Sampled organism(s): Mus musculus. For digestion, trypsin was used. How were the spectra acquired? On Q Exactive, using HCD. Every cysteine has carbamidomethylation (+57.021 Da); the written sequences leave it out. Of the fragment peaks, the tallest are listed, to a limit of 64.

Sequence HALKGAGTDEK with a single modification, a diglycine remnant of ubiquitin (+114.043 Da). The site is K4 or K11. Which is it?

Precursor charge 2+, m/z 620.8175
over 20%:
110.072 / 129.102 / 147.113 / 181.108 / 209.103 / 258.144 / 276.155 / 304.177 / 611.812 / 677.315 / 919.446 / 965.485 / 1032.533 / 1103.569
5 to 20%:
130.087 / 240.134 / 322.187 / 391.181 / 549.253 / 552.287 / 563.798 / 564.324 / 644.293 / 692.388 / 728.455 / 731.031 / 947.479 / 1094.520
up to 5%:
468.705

On the basis of y2 at 276.155, y7 at 677.315 and b9 at 965.485, the site that fits is K4, not K11. The site of modification is K4; the peptide is HALK[GG]GAGTDEK.

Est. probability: 99%
Peaks accounted for:
imm H 110.072
y1-18 129.102
y1-17 130.087
y1 147.113
a2 181.108
b2 209.103
y2-18 258.144
y2 276.155
b3-18 304.177
b3 322.187
y3 391.181
y5 549.253
y10(2+) 552.287
b4 564.324
parent-18(2+) 611.812
y7 677.315
b6 692.388
y8 919.446
b9-18 947.479
b9 965.485
y9 1032.533
b10 1094.520
y10 1103.569